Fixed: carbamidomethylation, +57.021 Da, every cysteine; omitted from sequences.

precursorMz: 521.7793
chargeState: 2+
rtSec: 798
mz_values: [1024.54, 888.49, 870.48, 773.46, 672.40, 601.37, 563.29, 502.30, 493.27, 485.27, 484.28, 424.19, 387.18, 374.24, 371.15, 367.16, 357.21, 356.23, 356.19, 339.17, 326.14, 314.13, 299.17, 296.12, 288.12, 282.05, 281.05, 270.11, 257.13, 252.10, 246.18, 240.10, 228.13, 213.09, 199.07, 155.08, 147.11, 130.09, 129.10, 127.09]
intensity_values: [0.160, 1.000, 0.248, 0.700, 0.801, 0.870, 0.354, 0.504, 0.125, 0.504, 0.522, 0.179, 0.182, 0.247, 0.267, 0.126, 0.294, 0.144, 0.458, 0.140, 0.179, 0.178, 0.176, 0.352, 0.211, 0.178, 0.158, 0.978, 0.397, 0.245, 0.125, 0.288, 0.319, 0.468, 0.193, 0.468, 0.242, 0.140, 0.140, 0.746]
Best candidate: GPDTAVQQVK, near certain, 99%
Modified residues: none | Precursor error: -1.4 ppm | Measured neutral mass: 1041.544 Da
Interpreted peaks: 888.49 [y8] | 270.11 [b3] | 601.37 [y5] | 672.40 [y6] | 127.09 [a2] | 773.46 [y7] | 485.27 [y4-NH3] | 502.30 [y4] | 155.08 [b2] | 213.09 [internal PD] | 356.19 [internal VQQ] | 257.13 [internal QQ] | 228.13 [internal VQ] | 357.21 [y3-NH3] | 371.15 [b4] | 870.48 [y8-H2O] | 374.24 [y3] | 252.10 [b3-H2O] | 147.11 [y1] | 288.12 [internal DTA] | 424.19 [b5-H2O] | 314.13 [internal PDT] | 299.17 [internal AVQ] | 356.23 [y3-H2O] | 130.09 [y1-NH3] | 493.27 [y9^2] | 246.18 [y2]

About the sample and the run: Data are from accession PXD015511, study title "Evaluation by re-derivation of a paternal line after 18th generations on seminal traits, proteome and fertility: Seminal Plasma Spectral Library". The biological source of the sample is Oryctolagus cuniculus. Sample conditions: strain: paternal line R; material: seminal plasma; extract: 1D SDS-PAGE gel slices, in-gel trypsin digest. Digest: trypsin. The experiment used TripleTOF 5600 as its mass spectrometer.